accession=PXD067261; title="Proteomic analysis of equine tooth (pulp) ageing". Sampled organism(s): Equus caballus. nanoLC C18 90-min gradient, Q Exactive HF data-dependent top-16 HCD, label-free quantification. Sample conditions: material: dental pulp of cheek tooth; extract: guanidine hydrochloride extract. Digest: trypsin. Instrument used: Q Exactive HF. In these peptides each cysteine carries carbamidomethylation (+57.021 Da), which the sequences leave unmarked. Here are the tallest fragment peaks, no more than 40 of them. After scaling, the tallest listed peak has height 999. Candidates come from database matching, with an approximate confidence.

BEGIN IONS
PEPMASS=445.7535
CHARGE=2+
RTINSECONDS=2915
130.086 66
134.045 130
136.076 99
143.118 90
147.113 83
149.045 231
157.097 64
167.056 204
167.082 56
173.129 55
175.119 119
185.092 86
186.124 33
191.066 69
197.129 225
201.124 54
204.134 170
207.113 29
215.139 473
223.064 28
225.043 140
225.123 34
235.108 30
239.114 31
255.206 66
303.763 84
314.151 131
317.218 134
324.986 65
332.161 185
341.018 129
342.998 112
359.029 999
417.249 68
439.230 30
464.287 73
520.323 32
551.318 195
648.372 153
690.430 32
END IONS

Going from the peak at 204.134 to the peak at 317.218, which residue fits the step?
For a gap of 113.084, the match is leucine or isoleucine (L/I), with residue mass 113.084.

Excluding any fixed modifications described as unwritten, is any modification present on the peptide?
No reportable modification.

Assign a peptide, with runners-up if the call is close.
ELPSFLGK
Estimated confidence: 0.99
Not ruled out: none

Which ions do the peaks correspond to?
130.09 -> y1-17, 147.11 -> y1, 186.12 -> y2-18, 204.13 -> y2, 215.14 -> a2, 225.12 -> b2-18, 314.15 -> internal-PSF-18, 317.22 -> y3, 332.16 -> internal-PSF, 464.29 -> y4, 551.32 -> y5, 648.37 -> y6

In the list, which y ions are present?
y1, y2, y3, y4, y5 and y6.

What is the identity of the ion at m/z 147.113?
m/z 147.113 is due to y1, that is, the last residue (K), charge 1+.

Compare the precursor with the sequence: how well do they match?
With a calculated m/z of 445.7527, the error comes to +1.7 ppm.